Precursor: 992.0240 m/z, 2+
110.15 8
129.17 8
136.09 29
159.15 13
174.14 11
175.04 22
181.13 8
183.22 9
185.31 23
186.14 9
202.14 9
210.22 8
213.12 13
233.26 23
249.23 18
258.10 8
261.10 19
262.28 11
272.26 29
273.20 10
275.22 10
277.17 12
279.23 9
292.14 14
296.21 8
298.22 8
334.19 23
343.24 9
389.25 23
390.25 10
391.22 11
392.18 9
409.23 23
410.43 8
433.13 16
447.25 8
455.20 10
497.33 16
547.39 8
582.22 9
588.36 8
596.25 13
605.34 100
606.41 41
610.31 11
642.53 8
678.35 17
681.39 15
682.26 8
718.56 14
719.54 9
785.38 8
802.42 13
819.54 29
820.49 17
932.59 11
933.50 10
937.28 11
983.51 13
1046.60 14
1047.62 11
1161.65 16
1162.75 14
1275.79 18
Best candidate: LYDW[Dioxidation]VLDNITIPVHPR [fairly confident, 90%]
Modifications: dioxidation on W4
Formula: C92H139N23O26
Theoretical neutral mass: 1982.0262 Da
Error: +3.7 ppm
Stretches of unproven order: L1-Y2, D3-W4, V5-L6, P12-V13
Ions assigned:
  175.04 y1
  272.26 y2
  409.23 y3
  605.34 y5
  718.56 y6
  819.54 y7
  932.59 y8
  1046.60 y9
  1161.65 y10
  277.17 b2
  610.31 b4
  391.22 y3-H2O
  588.36 y5-NH3
  802.42 y7-NH3
  249.23 a2
  582.22 a4
  681.39 a5
  110.15 imm. H
  136.09 imm. Y
  410.43 y3 isotope
  606.41 y5 isotope
  820.49 y7 isotope
  1047.62 y9 isotope
  1162.75 y10 isotope

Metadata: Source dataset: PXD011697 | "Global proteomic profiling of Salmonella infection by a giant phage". The sample comes from Salmonella phage SPN3US. The proteins underwent trypsin digestion. MS/MS acquired on Orbitrap Fusion Lumos. The fragment scans are low resolution (about ±0.5 m/z).